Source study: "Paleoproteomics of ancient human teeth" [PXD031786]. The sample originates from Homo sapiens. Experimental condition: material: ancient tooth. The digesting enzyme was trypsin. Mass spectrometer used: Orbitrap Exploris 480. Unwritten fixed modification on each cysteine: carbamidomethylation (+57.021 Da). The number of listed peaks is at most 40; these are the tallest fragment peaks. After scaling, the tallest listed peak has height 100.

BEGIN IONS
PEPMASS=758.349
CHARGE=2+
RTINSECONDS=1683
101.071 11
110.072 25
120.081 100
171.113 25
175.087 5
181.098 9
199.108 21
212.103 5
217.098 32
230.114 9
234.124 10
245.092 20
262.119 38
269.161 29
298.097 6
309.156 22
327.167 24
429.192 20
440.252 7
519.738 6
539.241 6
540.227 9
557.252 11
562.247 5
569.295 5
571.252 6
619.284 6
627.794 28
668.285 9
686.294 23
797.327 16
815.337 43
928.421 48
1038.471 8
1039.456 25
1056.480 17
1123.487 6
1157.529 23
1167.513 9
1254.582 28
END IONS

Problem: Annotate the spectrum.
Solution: y2 at 269.161; y3 at 429.192; y4 at 557.252; y5 at 686.294; y6 at 815.337; y7 at 928.421; y8 at 1056.480; y9 at 1157.529; y10 at 1254.582; y10++ at 627.794; b2 at 262.119; y4-H2O at 539.241; y4-NH3 at 540.227; y5-H2O at 668.285; y6-H2O at 797.327; y8-H2O at 1038.471; y8-NH3 at 1039.456; y8-H2O++ at 519.738; y10-NH3++ at 619.284; b2-NH3 at 245.092; b5-NH3 at 571.252; a2 at 234.124; internal-PT-CO at 171.113; internal-PT-H2O at 181.098; internal-PT at 199.108; internal-NP at 212.103; internal-TQ at 230.114; internal-CH at 298.097; internal-PTQ-H2O at 309.156; internal-PTQ at 327.167; internal-PTQL at 440.252; internal-PTQLE at 569.295; immonium Q at 101.071; immonium H at 110.072; immonium F at 120.081

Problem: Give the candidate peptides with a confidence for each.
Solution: FNPTQLEEQCHI
Confidence: 0.99

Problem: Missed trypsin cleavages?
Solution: It has none.

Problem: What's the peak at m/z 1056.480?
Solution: The ion y8 accounts for m/z 1056.480: the last 8 residues (QLEEQCHI), charge 1+.

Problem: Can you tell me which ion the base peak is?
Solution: m/z 120.081 is immonium F: the immonium ion of phenylalanine.

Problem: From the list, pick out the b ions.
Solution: b2.